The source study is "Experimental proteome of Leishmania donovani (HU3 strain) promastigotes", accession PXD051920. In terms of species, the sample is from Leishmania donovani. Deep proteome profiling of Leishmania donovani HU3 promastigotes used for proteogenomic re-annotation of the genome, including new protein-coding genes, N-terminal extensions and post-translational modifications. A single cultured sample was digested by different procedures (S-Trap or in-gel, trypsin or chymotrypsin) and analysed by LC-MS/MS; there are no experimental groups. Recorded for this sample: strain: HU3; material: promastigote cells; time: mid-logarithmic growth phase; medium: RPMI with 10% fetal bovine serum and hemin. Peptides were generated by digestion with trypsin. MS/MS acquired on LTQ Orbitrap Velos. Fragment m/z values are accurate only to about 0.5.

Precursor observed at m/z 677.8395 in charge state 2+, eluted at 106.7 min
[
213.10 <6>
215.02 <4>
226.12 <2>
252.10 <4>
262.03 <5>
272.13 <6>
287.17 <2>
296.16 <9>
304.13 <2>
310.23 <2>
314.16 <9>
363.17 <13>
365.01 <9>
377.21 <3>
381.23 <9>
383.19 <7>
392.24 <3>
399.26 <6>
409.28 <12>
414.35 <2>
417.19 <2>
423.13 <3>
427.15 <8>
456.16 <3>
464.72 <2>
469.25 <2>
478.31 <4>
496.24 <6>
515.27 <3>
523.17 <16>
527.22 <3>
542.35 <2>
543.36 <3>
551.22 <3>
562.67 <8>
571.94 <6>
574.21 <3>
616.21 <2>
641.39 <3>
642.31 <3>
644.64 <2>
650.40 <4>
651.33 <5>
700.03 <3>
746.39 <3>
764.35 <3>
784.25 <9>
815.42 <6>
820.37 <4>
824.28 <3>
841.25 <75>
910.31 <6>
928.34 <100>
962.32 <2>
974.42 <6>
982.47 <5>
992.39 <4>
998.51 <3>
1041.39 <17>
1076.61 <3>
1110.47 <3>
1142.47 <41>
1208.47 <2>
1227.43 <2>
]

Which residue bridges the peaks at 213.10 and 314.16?
With a residue mass of 101.05, threonine (T) matches the gap of 101.06.

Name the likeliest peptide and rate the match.
VLTLSGNFC[Carbamidomethyl]TDK
Estimated probability: 99%

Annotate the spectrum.
b2 213.10, y2 262.03, b3-H2O 296.16, b3 314.16, y3 363.17, a4 399.26, b4-H2O 409.28, b4 427.15, y8 2+ 464.72, b5-H2O 496.24, y4 523.17, y10-H2O 2+ 562.67, y6 784.25, b8-NH3 815.42, y7-NH3 824.28, y7 841.25, y8-H2O 910.31, y8 928.34, b9-H2O 974.42, b9 992.39, y9 1041.39, y10 1142.47, b11 1208.47

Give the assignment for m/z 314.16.
Ion b3 is the peak at m/z 314.16: the first 3 residues (VLT), charge 1+.

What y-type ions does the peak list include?
y2, y3, y4, y6, y7, y8, y9 and y10.